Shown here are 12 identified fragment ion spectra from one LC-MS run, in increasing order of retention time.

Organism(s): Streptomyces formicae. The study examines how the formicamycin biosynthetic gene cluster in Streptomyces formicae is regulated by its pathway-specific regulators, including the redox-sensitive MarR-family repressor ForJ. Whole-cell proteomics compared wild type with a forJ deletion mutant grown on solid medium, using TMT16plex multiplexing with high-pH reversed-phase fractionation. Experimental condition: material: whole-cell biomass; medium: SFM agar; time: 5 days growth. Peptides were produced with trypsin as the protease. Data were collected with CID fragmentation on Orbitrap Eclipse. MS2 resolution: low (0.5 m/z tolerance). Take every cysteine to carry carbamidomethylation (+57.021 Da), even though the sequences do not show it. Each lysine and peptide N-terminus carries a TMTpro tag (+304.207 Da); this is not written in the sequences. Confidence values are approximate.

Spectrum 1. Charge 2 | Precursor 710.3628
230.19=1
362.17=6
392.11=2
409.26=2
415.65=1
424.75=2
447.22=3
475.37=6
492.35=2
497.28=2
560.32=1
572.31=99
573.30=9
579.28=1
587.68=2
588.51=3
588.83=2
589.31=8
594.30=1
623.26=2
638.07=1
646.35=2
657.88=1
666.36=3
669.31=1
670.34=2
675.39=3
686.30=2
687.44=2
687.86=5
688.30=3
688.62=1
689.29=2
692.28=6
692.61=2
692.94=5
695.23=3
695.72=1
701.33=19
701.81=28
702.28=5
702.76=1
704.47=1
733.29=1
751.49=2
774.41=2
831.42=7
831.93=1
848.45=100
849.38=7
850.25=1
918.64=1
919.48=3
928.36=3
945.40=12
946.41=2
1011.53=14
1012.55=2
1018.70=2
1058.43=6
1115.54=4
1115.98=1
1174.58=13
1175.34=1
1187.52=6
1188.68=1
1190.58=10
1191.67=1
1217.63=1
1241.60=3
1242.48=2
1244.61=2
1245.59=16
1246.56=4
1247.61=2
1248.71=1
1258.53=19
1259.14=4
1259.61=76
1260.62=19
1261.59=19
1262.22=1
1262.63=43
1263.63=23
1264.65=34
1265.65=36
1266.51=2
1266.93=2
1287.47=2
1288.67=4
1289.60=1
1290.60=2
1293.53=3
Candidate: GLNGSDYYAR
Posterior probability: 99%
Bonds covered: 9 of 9
Source protein: Bifunctional protein (KY5_1314c, A0A291Q3Z8)
Position in protein: 765-774
Neutral mass: 1418.711 Da
Order taken from the database: none
Peaks accounted for: 362.17 -> b1; 475.37 -> b2; 572.31 -> y4; 573.30 -> y4 iso1; 589.31 -> b3; 646.35 -> b4; 687.44 -> y5; 701.33 -> p-18^2; 774.41 -> y6; 848.45 -> b6; 849.38 -> b6 iso1; 928.36 -> y8-17; 945.40 -> y8; 946.41 -> y8 iso1; 1011.53 -> b7; 1012.55 -> b7 iso1; 1058.43 -> y9; 1174.58 -> b8; 1245.59 -> b9; 1246.56 -> b9 iso1

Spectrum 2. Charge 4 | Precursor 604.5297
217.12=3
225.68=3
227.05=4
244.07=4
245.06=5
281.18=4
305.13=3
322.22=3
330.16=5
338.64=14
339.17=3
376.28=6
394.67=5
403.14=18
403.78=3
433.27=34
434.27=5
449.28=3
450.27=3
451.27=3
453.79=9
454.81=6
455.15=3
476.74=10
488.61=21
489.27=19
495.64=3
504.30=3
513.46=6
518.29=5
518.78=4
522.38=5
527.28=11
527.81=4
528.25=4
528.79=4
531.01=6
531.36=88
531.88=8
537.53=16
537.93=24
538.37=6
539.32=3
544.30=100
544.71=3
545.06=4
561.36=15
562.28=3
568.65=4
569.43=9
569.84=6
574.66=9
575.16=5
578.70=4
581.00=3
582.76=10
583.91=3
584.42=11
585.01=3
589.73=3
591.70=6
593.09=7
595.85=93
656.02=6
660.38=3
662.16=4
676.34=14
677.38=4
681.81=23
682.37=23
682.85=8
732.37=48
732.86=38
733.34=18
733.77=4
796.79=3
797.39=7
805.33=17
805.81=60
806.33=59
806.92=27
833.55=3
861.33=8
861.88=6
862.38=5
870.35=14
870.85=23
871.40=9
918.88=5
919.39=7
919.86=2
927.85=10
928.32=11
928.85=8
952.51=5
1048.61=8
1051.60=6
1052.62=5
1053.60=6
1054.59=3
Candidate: QQDEFTCM[Oxidation]SCFLVHHR
Posterior probability: 98%
Bonds covered: 7 of 15
Source protein: dUTPase (KY5_5993, A0A291QH28)
Position in protein: 66-81
Neutral mass: 2414.090 Da
Order taken from the database: C7-V13, H14-R16
Peaks accounted for: 338.64 -> b3^2; 433.27 -> b1; 434.27 -> b1 iso1; 449.28 -> y3; 476.74 -> b5^2; 488.61 -> y11^3; 527.28 -> b6^2; 537.93 -> y12^3; 544.30 -> b2-17; 561.36 -> b2; 562.28 -> b2 iso1; 676.34 -> b3; 677.38 -> b3 iso1; 681.81 -> y10^2; 732.37 -> y11^2; 805.33 -> b4; 805.81 -> y12^2; 861.33 -> y13-18^2; 870.85 -> y13^2; 928.32 -> y14^2; 952.51 -> b5; 1053.60 -> b6; 1054.59 -> b6 iso1

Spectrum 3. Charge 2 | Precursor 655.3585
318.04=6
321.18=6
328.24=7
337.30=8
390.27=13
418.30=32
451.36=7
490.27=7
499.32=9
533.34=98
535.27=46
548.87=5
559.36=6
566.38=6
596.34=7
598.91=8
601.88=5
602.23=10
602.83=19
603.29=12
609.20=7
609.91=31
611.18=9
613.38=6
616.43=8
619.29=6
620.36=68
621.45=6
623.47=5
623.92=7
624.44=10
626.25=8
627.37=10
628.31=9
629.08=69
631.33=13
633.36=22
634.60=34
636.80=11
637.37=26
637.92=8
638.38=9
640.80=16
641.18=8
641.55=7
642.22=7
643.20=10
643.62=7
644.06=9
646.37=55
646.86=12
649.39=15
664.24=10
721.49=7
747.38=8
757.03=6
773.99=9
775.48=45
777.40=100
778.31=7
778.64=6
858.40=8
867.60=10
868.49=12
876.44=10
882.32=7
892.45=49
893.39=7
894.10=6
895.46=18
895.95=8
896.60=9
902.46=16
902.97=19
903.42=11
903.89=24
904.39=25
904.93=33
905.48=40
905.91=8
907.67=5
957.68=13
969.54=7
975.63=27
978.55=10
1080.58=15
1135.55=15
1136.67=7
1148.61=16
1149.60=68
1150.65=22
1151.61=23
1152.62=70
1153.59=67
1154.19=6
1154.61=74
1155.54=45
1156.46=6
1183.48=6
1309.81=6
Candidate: IDIETVCR
Posterior probability: 99%
Bonds covered: 7 of 7
Source protein: Transcriptional regulator, TetR family (KY5_2384, A0A291Q721)
Position in protein: 189-196
Neutral mass: 1308.702 Da
Order taken from the database: none
Peaks accounted for: 318.04 -> y2-17; 390.27 -> a1; 418.30 -> b1; 533.34 -> b2; 535.27 -> y4; 664.24 -> y5; 775.48 -> b4; 777.40 -> y6; 778.31 -> y6 iso1; 858.40 -> b5-18; 876.44 -> b5; 892.45 -> y7; 893.39 -> y7 iso1; 975.63 -> b6; 1135.55 -> b7; 1136.67 -> b7 iso1

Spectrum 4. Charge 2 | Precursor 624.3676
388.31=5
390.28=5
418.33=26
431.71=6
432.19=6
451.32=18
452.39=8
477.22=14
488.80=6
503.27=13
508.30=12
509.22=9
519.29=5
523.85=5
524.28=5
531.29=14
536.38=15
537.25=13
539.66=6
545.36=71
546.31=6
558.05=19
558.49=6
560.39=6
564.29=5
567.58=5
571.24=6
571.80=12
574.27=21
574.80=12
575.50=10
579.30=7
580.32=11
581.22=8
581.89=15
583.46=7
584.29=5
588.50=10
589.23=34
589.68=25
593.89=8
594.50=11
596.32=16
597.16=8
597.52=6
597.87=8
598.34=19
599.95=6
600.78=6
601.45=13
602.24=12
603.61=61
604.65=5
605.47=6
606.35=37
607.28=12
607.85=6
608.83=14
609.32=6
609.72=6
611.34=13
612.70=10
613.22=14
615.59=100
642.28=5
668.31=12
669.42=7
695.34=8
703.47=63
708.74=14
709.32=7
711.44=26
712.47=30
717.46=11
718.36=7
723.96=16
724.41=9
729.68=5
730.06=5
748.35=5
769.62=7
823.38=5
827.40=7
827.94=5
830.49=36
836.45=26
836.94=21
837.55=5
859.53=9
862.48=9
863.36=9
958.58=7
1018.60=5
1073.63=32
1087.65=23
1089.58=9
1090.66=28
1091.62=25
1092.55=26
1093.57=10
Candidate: LIGDGVVDR
Posterior probability: 98%
Bonds covered: 7 of 8
Source protein: Probable bifunctional transcriptional activator/DNA repair enzyme AlkA (KY5_6766, A0A291QJY6)
Position in protein: 92-100
Neutral mass: 1246.721 Da
Order taken from the database: G5-V6
Peaks accounted for: 390.28 -> a1; 418.33 -> b1; 531.29 -> b2; 545.36 -> y5; 546.31 -> y5 iso1; 560.39 -> a3; 588.50 -> b3; 615.59 -> p-18^2; 642.28 -> y6-18; 703.47 -> b4; 717.46 -> y7; 718.36 -> y7 iso1; 830.49 -> y8; 859.53 -> b6; 958.58 -> b7; 1073.63 -> b8

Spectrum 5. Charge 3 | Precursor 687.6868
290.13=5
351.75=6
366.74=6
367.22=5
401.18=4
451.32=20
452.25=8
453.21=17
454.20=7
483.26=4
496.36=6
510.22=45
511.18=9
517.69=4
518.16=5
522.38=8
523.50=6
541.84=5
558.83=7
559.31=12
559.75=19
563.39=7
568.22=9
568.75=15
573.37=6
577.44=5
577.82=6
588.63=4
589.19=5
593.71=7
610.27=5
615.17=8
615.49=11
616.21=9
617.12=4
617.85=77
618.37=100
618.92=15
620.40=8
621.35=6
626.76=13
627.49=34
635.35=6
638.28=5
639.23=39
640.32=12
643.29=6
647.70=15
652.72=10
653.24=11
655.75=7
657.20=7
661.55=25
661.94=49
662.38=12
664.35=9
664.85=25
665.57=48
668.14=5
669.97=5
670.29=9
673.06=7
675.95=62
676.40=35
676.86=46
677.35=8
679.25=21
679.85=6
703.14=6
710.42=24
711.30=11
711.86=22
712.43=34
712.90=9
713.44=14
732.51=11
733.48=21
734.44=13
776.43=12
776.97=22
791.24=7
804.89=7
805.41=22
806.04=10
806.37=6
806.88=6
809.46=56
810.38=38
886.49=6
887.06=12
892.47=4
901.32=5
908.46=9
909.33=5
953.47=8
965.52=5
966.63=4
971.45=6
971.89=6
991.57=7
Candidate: SDLPFTSTVVAEGYDR
Posterior probability: 90%
Bonds covered: 9 of 15
Source protein: Cupin type-2 domain-containing protein (KY5_0514, A0A291Q1Q9)
Position in protein: 7-22
Neutral mass: 2060.039 Da
Order taken from the database: S1-L3, P4-T6, S7-T8, D15-R16
Peaks accounted for: 290.13 -> y2; 453.21 -> y3; 454.20 -> y3 iso1; 510.22 -> y4; 511.18 -> y4 iso1; 617.85 -> b9-18^2; 620.40 -> b3; 626.76 -> b9^2; 639.23 -> y5; 640.32 -> y5 iso1; 676.40 -> b10^2; 710.42 -> y6; 711.30 -> y6 iso1; 711.86 -> b11^2; 776.43 -> b12^2; 805.41 -> b13^2; 809.46 -> y7; 810.38 -> y7 iso1; 886.49 -> b14^2; 908.46 -> y8; 909.33 -> y8 iso1; 965.52 -> b6

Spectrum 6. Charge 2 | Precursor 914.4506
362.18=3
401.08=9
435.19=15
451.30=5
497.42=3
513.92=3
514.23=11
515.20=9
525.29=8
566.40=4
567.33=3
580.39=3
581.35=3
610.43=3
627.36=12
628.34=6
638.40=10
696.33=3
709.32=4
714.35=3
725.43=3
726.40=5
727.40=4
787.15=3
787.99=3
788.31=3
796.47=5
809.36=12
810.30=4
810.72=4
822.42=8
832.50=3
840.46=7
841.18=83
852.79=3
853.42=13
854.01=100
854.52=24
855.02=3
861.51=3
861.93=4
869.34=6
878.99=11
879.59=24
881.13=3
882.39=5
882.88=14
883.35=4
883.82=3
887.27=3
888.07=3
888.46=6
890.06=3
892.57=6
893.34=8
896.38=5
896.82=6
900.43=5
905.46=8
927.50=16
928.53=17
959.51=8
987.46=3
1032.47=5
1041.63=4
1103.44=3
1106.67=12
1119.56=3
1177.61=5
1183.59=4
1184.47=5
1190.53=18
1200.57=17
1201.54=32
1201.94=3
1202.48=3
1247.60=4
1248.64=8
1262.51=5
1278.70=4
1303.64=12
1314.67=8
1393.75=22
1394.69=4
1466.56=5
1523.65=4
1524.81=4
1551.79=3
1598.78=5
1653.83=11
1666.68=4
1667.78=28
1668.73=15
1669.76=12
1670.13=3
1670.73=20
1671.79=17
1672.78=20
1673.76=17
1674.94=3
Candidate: GYISAYFATDMER
Posterior probability: 90%
Bonds covered: 12 of 12
Neutral mass: 1826.887 Da
Order taken from the database: none
Peaks accounted for: 362.18 -> b1; 435.19 -> y3; 497.42 -> a2; 525.29 -> b2; 610.43 -> a3; 638.40 -> b3; 725.43 -> b4; 796.47 -> b5; 869.34 -> y7; 905.46 -> p-18^2; 959.51 -> b6; 1032.47 -> y8; 1103.44 -> y9; 1106.67 -> b7; 1177.61 -> b8; 1190.53 -> y10; 1278.70 -> b9; 1303.64 -> y11; 1393.75 -> b10; 1394.69 -> b10 iso1; 1524.81 -> b11; 1653.83 -> b12

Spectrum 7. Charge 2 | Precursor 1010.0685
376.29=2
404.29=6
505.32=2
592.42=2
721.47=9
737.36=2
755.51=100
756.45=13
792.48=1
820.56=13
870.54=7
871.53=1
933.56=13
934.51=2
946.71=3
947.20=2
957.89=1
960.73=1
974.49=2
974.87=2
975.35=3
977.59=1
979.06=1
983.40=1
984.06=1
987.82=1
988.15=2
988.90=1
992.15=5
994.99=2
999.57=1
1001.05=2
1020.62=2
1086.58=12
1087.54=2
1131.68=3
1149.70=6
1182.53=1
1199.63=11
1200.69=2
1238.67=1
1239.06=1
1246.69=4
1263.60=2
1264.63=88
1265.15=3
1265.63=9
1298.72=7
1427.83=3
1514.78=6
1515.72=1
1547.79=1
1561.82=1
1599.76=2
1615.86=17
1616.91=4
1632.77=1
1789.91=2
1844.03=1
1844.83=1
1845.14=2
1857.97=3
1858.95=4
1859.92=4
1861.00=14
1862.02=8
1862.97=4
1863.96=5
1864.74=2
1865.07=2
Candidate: VTSEVLSEDPSLALVR
Posterior probability: 99%
Bonds covered: 10 of 15
Source protein: Universal stress protein family (KY5_7544c, A0A291QLY5)
Position in protein: 82-97
Neutral mass: 2018.122 Da
Order taken from the database: P10-L12, A13-R16
Peaks accounted for: 404.29 -> b1; 721.47 -> b4; 737.36 -> y7-18; 755.51 -> y7; 756.45 -> y7 iso1; 820.56 -> b5; 870.54 -> y8; 871.53 -> y8 iso1; 933.56 -> b6; 934.51 -> b6 iso1; 1020.62 -> b7; 1086.58 -> y10; 1087.54 -> y10 iso1; 1131.68 -> b8-18; 1149.70 -> b8; 1199.63 -> y11; 1200.69 -> y11 iso1; 1246.69 -> b9-18; 1264.63 -> b9; 1298.72 -> y12; 1427.83 -> y13; 1514.78 -> y14; 1515.72 -> y14 iso1; 1561.82 -> b12; 1615.86 -> y15; 1616.91 -> y15 iso1

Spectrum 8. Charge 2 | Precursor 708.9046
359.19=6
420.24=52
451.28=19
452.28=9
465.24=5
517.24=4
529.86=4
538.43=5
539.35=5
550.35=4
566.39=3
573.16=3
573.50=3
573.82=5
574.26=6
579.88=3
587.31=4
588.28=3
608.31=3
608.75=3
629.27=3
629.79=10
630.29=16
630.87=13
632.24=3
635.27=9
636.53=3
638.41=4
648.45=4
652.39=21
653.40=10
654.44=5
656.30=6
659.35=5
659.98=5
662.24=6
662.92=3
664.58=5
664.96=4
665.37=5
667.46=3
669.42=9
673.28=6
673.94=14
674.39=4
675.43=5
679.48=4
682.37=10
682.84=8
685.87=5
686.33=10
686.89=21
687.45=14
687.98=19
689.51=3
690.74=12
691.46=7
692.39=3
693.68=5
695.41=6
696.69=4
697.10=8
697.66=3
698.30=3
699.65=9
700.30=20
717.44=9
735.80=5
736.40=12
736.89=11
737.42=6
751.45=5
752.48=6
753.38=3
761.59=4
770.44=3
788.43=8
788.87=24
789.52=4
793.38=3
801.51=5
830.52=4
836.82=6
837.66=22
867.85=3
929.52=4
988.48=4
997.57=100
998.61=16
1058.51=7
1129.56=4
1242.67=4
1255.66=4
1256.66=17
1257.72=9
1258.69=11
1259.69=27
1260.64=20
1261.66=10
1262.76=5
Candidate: DPAELVEALR
Posterior probability: 99%
Bonds covered: 8 of 9
Source protein: UPF0246 protein YaaA (KY5_2356, A0A291Q7G6)
Position in protein: 231-240
Neutral mass: 1415.795 Da
Order taken from the database: A3-E4
Peaks accounted for: 359.19 -> y3; 420.24 -> b1; 517.24 -> b2; 587.31 -> y5; 682.37 -> y6-18; 717.44 -> b4; 830.52 -> b5; 929.52 -> b6; 997.57 -> y9; 998.61 -> y9 iso1; 1058.51 -> b7; 1129.56 -> b8; 1242.67 -> b9

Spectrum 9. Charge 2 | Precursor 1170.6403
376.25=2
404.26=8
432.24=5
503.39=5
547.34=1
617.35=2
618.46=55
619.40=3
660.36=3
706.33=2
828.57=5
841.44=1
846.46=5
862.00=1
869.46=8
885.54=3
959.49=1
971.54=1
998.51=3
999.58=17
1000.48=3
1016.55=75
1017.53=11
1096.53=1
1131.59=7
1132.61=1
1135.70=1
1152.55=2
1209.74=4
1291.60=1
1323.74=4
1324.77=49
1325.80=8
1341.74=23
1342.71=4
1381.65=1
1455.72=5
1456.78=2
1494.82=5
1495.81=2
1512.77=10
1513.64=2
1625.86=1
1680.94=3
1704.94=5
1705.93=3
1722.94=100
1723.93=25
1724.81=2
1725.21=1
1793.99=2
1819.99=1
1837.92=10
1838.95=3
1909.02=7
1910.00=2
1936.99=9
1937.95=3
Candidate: VVDPLGNPIDGLGEIDTVGR
Posterior probability: 99%
Bonds covered: 13 of 19
Source protein: ATP synthase subunit alpha (atpA, A0A291QG55)
Position in protein: 111-130
Neutral mass: 2339.266 Da
Order taken from the database: P4-L5, P8-I9, G13-E14, T17-R20
Peaks accounted for: 376.25 -> a1; 404.26 -> b1; 432.24 -> y4; 503.39 -> b2; 547.34 -> y5; 618.46 -> b3; 619.40 -> b3 iso1; 660.36 -> y6; 828.57 -> b5; 846.46 -> y8; 885.54 -> b6; 959.49 -> y9; 998.51 -> y10-18; 999.58 -> b7; 1000.48 -> b7 iso1; 1016.55 -> y10; 1017.53 -> y10 iso1; 1131.59 -> y11; 1132.61 -> y11 iso1; 1209.74 -> b9; 1323.74 -> y13-18; 1324.77 -> b10; 1325.80 -> b10 iso1; 1341.74 -> y13; 1342.71 -> y13 iso1; 1455.72 -> y14; 1456.78 -> y14 iso1; 1512.77 -> y15; 1513.64 -> y15 iso1; 1680.94 -> b14; 1704.94 -> y17-18; 1722.94 -> y17; 1723.93 -> y17 iso1; 1793.99 -> b15; 1837.92 -> y18; 1838.95 -> y18 iso1; 1909.02 -> b16; 1910.00 -> b16 iso1; 1936.99 -> y19; 1937.95 -> y19 iso1

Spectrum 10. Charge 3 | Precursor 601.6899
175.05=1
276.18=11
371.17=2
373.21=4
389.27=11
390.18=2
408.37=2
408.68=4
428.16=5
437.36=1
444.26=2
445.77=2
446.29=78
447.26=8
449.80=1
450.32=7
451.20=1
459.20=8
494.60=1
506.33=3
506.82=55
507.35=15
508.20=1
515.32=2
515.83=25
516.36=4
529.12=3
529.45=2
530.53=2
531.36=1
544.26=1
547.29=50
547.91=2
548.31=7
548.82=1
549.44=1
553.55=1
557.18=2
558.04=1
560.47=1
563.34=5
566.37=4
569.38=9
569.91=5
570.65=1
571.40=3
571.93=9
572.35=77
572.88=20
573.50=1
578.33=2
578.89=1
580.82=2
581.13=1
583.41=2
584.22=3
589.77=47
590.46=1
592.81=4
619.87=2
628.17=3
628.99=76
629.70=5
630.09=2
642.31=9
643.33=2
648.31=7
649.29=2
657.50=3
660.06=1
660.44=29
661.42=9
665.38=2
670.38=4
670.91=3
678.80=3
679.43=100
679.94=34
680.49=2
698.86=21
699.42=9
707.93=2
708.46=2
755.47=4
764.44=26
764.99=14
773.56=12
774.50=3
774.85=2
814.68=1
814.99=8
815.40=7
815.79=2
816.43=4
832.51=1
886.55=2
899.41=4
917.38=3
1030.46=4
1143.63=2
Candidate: EVDPATLLLTGLTR
Posterior probability: 99%
Bonds covered: 9 of 13
Neutral mass: 1802.048 Da
Order taken from the database: E1-D3, P4-T6
Peaks accounted for: 276.18 -> y2; 389.27 -> y3; 390.18 -> y3 iso1; 446.29 -> y4; 447.26 -> y4 iso1; 459.20 -> b6^2; 506.82 -> b7-18^2; 515.32 -> b2-18; 515.83 -> b7^2; 547.29 -> y5; 563.34 -> b8-18^2; 569.38 -> y11-18^2; 572.35 -> b8^2; 619.87 -> b9-18^2; 628.99 -> b9^2; 642.31 -> y6-18; 643.33 -> y6-18 iso1; 648.31 -> b3; 649.29 -> b3 iso1; 660.44 -> y6; 661.42 -> y6 iso1; 670.38 -> b10-18^2; 679.43 -> b10^2; 698.86 -> b11-18^2; 707.93 -> b11^2; 764.44 -> b12^2; 773.56 -> y7; 774.50 -> y7 iso1; 814.99 -> b13^2; 886.55 -> y8

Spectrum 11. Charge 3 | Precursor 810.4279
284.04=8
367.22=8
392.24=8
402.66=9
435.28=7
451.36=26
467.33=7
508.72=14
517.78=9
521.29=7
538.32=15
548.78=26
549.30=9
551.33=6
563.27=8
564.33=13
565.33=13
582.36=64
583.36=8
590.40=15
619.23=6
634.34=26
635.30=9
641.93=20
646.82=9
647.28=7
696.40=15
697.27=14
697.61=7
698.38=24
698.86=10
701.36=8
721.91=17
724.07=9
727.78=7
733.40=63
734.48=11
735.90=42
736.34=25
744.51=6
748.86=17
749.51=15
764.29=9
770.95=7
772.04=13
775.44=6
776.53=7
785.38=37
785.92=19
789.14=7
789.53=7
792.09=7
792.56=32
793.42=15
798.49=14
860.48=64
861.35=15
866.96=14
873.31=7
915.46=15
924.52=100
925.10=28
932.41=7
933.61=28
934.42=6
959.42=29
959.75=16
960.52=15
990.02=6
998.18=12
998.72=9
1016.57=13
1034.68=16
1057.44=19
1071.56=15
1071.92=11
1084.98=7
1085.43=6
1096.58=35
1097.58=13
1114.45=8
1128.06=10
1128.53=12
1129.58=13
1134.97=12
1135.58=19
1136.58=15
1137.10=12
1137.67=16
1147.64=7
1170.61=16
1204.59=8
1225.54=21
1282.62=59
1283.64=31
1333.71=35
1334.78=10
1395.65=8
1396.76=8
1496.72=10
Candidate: SELVAETLGEHVYDFFLR
Posterior probability: 99%
Bonds covered: 16 of 17
Source protein: Glutamine synthetase type I (KY5_2234c, A0A291Q6M2)
Position in protein: 458-475
Neutral mass: 2428.262 Da
Order taken from the database: A5-E6
Peaks accounted for: 367.22 -> b4^2; 392.24 -> b1; 435.28 -> y3; 521.29 -> b2; 548.78 -> y8^2; 564.33 -> y4-18; 565.33 -> y4-17; 582.36 -> y4; 583.36 -> y4 iso1; 634.34 -> b3; 635.30 -> b3 iso1; 641.93 -> y10^2; 698.38 -> y11^2; 733.40 -> b4; 734.48 -> b4 iso1; 735.90 -> b11^2; 748.86 -> y12^2; 785.38 -> b12^2; 860.48 -> y6; 861.35 -> y6 iso1; 866.96 -> b13^2; 915.46 -> b6-18 or b14-18^2; 924.52 -> b14^2; 933.61 -> b6; 934.42 -> b6 iso1; 959.42 -> y7; 998.18 -> b15^2; 1016.57 -> b7-18; 1034.68 -> b7; 1071.56 -> b16^2; 1096.58 -> y8; 1097.58 -> y8 iso1; 1128.53 -> b17^2; 1147.64 -> b8; 1204.59 -> b9; 1225.54 -> y9; 1282.62 -> y10; 1283.64 -> y10 iso1; 1333.71 -> b10; 1334.78 -> b10 iso1; 1395.65 -> y11; 1396.76 -> y11 iso1; 1496.72 -> y12

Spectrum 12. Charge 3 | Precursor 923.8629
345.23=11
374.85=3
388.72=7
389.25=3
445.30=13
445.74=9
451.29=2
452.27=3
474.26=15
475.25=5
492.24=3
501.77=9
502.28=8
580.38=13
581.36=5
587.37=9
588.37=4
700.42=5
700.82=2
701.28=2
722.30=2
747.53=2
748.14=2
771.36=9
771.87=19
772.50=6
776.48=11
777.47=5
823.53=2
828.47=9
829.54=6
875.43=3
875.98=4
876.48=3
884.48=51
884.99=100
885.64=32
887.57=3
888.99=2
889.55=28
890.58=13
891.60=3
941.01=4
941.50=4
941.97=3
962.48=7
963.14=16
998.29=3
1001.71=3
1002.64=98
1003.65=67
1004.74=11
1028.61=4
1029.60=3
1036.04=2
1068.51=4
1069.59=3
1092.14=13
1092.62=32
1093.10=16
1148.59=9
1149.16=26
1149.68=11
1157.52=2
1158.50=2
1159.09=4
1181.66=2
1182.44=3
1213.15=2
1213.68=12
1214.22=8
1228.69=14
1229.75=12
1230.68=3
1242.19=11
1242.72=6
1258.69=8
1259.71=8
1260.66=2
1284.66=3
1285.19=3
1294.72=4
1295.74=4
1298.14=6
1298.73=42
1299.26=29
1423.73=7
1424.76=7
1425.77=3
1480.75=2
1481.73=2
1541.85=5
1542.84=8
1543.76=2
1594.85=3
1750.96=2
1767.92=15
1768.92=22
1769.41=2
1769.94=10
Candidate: FQPVLIPEPSVTETVQILEGLR
Posterior probability: 99%
Bonds covered: 16 of 21
Source protein: ATP-dependent Clp protease ATP-binding subunit ClpA (KY5_7762c, A0A291QLR8)
Position in protein: 367-388
Neutral mass: 2768.567 Da
Order taken from the database: P3-V4, P7-E8, P9-V11, T14-V15
Peaks accounted for: 345.23 -> y3; 445.30 -> b5^2; 452.27 -> b1; 474.26 -> y4; 475.25 -> y4 iso1; 580.38 -> b2; 581.36 -> b2 iso1; 587.37 -> y5; 588.37 -> y5 iso1; 700.42 -> y6; 747.53 -> b11-18^2; 771.87 -> y14^2; 776.48 -> b4; 777.47 -> b4 iso1; 828.47 -> y7; 875.43 -> y16-18^2; 884.48 -> y16^2; 889.55 -> b5; 890.58 -> b5 iso1; 941.01 -> y17^2; 1002.64 -> b6; 1003.65 -> b6 iso1; 1028.61 -> y9; 1029.60 -> y9 iso1; 1092.14 -> b17^2; 1148.59 -> b18^2; 1157.52 -> y10; 1158.50 -> y10 iso1; 1213.68 -> b19^2; 1228.69 -> b8; 1229.75 -> b8 iso1; 1242.19 -> b20^2; 1258.69 -> y11; 1298.73 -> b21^2; 1541.85 -> y14; 1767.92 -> y16